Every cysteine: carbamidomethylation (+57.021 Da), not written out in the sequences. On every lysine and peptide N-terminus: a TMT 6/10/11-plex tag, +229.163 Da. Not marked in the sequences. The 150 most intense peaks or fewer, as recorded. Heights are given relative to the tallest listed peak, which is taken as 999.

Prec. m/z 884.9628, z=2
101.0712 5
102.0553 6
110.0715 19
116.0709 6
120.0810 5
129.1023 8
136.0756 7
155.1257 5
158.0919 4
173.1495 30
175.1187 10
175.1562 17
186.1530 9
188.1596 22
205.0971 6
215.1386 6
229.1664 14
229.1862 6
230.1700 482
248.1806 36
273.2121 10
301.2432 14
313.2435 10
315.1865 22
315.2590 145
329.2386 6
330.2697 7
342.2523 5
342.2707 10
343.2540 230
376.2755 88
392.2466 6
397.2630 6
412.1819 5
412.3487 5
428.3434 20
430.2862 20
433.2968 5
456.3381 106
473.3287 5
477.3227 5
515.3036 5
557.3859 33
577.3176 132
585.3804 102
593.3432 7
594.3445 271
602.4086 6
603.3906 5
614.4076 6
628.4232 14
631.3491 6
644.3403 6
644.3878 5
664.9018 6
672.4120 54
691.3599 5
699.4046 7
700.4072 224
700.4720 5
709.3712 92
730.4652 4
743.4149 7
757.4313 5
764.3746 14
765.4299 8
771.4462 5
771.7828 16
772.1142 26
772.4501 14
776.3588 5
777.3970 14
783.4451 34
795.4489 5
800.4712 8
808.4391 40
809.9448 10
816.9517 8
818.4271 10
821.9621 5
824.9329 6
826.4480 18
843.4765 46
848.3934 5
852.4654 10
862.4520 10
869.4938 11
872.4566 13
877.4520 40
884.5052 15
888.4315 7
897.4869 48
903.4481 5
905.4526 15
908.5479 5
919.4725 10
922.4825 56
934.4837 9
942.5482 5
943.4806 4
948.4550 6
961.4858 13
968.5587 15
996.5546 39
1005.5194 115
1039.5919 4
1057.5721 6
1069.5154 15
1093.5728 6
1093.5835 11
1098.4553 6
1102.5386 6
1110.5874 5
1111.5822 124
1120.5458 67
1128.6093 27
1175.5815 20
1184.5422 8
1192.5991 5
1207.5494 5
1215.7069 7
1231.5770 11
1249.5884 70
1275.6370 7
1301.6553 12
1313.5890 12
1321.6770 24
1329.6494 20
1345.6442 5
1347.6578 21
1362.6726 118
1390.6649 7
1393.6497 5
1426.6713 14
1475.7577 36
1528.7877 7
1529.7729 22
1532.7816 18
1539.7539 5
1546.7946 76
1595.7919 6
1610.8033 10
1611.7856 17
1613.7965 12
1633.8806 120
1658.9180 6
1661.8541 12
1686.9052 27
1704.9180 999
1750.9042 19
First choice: ILEDM(ox)NVDW(diox)K
Estimated confidence: 0.90
Calculated monoisotopic mass: 1767.9119 Da; Backbone bonds with an ion: 9 of 9; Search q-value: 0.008; Source protein: Putative dipeptidase SAV1751 (SAV1751, Q7A2R1); Position in protein: 129-138; Species: Staphylococcus aureus; Order taken from the database: none
Annotated peaks: y1 (376.28), y2 (594.34), y3 (709.37), y4 (808.44), y5 (922.48), y6 (1069.52), y7 (1184.54), y8 (1313.59), y9 (1426.67), b1 (343.25), b2 (456.34), b3 (585.38), b4 (700.41), b6 (961.49), b8 (1175.58), b9 (1393.65), y2-NH3 (577.32), y3-H2O (691.36), y5-NH3 (905.45), y6-CH4SO (1005.52), y7-CH4SO (1120.55), y8-CH4SO (1249.59), y9-CH4SO (1362.67), b5-CH4SO (783.45), b6-CH4SO (897.49), b6-H2O (943.48), b7-CH4SO (996.55), b8-CH4SO (1111.58), b9-CH4SO (1329.65), a1 (315.26), a2 (428.34), a3 (557.39), a4 (672.41), imm. E (102.06), tag ion (230.17)

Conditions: Sample organism: Staphylococcus aureus. Conditions of this sample: tmt mix: ticagrelor doses and temperatures (2D thermal proteome profiling). The protease here was trypsin. The data come from Q Exactive.